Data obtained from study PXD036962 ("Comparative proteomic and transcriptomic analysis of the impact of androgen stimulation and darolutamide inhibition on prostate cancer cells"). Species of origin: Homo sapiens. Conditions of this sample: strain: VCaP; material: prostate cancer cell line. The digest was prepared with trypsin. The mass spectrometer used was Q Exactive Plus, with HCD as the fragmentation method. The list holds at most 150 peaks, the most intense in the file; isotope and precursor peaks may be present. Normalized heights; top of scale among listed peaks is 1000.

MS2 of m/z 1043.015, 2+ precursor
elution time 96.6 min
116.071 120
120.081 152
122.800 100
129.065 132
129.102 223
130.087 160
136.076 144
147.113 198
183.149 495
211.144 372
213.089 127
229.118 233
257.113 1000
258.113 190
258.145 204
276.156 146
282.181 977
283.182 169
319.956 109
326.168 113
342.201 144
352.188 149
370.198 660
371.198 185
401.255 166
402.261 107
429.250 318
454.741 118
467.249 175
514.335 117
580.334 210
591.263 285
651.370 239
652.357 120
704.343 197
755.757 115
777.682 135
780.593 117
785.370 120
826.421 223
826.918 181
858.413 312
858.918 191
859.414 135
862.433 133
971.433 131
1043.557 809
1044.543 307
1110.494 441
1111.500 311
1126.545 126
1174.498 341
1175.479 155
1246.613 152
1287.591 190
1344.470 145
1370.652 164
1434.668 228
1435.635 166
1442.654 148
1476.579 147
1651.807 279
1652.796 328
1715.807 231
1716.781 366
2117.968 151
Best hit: (fo)-EVLPLAFLGM(ox)HEIADEEK
Confidence: good
PTMs: formylation on the N-terminus and oxidation on M10; Chemical formula: C93H145N21O31S; Cleavages seen: 11 of 17; Protein match: Proteasome adapter and scaffold protein ECM29 (ECPAS, Q5VYK3); Protein positions: 1480-1497; Measured neutral mass: 2084.015 Da; Residues whose order the peaks leave open: E1-V2, G9-E12, A14-E16
What each peak is: 120.081 [immonium F], 129.102 [y1-18], 130.087 [y1-17], 147.113 [y1], 183.149 [internal LP-28], 211.144 [internal LP], 229.118 [a2], 257.113 [b2], 258.145 [y2-18], 276.156 [y2], 282.181 [internal PLA], 283.182 [internal PLA+i], 342.201 [a3], 352.188 [b3-18], 370.198 [b3], 371.198 [b3+i], 429.250 [internal PLAF], 467.249 [b4], 580.334 [b5], 591.263 [y5], 651.370 [b6], 704.343 [y6], 826.421 [y15-64(2+)], 826.918 [y15-64(2+)+i], 858.413 [y15(2+)], 858.918 [y15(2+)+i], 859.414 [y15(2+)+2i], 1174.498 [y10], 1287.591 [y11], 1370.652 [y12-64], 1434.668 [y12]